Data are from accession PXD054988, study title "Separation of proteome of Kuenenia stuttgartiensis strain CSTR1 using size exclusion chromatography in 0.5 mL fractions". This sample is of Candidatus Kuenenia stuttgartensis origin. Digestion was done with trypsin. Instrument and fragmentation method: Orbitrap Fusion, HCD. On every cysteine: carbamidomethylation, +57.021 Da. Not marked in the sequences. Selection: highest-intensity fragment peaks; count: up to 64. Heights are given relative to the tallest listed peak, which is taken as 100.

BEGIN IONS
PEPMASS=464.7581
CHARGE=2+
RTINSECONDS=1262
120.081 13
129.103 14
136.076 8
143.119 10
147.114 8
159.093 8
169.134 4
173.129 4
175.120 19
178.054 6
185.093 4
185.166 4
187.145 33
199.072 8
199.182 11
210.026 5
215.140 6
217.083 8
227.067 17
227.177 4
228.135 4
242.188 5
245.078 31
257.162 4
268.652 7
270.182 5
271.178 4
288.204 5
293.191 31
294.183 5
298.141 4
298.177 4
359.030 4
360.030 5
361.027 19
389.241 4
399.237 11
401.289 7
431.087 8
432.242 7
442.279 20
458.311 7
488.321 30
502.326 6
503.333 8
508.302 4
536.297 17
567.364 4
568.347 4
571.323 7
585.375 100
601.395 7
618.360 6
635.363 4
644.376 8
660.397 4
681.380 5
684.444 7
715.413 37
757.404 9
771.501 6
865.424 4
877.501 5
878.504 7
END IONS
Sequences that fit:
* EDVPSIIR (0.99)
Chemical formula: C40H69N11O14; Intensity explained: 39%; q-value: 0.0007; Protein match: Putative sorbitol dehydrogenase (gutB, Q1Q2R9); Observed mass: 927.502 Da
Fragment ions: 585.375 y5; 293.191 y5++; 245.078 b2; 488.321 y4; 175.120 y1; 227.067 b2-H2O; 217.083 a2; 401.289 y3; 684.444 y6; 288.204 y2; 298.177 internal PSI; 567.364 y5-H2O; 568.347 y5-NH3; 271.178 y2-NH3